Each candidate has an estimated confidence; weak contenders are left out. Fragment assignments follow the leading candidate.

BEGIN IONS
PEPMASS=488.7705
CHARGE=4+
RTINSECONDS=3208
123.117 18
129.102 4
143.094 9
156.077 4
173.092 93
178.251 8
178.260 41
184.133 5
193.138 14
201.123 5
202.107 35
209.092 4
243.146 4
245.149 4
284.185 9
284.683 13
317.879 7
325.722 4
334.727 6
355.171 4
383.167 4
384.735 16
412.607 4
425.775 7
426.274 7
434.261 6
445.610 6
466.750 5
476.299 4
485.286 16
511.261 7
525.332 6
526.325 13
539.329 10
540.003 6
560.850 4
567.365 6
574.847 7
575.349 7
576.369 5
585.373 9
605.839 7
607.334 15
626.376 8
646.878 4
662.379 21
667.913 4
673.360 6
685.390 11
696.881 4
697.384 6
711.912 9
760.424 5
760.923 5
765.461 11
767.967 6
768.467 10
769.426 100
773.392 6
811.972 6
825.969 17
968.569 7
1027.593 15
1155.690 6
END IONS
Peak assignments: {"y2": 173.092, "b4": 383.167, "b5": 511.261, "b7": 773.392, "b11++": 605.839, "b12++": 662.379, "b13++": 711.912, "b14++": 769.426, "b15++": 825.969, "b14-H2O++": 760.424, "a4": 355.171, "b14-H2O++ isotope": 760.923}
First choice: ASSHKYVPRAILVDLEPG
Match confidence: 0.99
Also possible: none found
Molecular formula: C88H142N24O26; Theoretical neutral mass: 1951.0527 Da; Explained intensity: 38%; Bonds covered: 9 of 17; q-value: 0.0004; Protein match: Tubulin beta-3 chain (TUBB3, Q13509); Position in protein: 54-71; Species: Homo sapiens; Measured neutral mass: 1951.053 Da

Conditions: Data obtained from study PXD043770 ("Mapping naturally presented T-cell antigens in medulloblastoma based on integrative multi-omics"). The sample was taken from Homo sapiens. Conditions of this sample: material: brain tumor tissue; clinical group: medulloblastoma; extract: HLA class II immunoprecipitation (Tü39 and L243). The peptides were measured without protease digestion. Spectra were recorded on Orbitrap Fusion Lumos using HCD fragmentation.